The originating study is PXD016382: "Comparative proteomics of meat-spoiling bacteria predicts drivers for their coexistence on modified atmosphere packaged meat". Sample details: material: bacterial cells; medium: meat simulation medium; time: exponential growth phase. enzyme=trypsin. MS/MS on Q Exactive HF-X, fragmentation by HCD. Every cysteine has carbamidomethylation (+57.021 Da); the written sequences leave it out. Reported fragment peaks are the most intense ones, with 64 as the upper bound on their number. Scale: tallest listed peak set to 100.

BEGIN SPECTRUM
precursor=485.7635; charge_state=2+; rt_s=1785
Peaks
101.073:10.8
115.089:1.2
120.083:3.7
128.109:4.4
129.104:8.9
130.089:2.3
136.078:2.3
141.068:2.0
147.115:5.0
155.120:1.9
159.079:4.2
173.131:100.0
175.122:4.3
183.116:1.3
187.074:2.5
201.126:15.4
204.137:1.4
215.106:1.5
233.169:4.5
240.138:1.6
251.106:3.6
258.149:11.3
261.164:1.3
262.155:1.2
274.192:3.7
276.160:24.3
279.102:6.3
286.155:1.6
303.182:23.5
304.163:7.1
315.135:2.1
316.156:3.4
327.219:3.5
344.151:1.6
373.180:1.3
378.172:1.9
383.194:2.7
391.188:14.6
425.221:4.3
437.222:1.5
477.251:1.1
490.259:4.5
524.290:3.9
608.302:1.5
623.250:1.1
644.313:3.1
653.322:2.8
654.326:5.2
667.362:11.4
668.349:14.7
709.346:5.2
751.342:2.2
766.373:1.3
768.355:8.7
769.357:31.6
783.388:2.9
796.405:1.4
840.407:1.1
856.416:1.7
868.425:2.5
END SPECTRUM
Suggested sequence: KEKGHSER (good)
Elemental formula: C39H67N15O14
Calculated mass: 969.4992 Da
Intensity explained: 10%
Bond coverage: 3 of 7
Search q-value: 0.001
Organism: Carnobacterium maltaromaticum
Peak annotations: 175.122 y1 | 304.163 y2 | 258.149 b2 | 667.362 b6 | 796.405 b7 | 286.155 y2-H2O | 240.138 b2-H2O | 477.251 precursor-NH3²⁺
Looks chimeric with: GEQMVYSR [z=2] - 187.074 b2 | 262.155 y2 | 315.135 b3 | 425.221 y3 | 524.290 y4 | 783.388 y6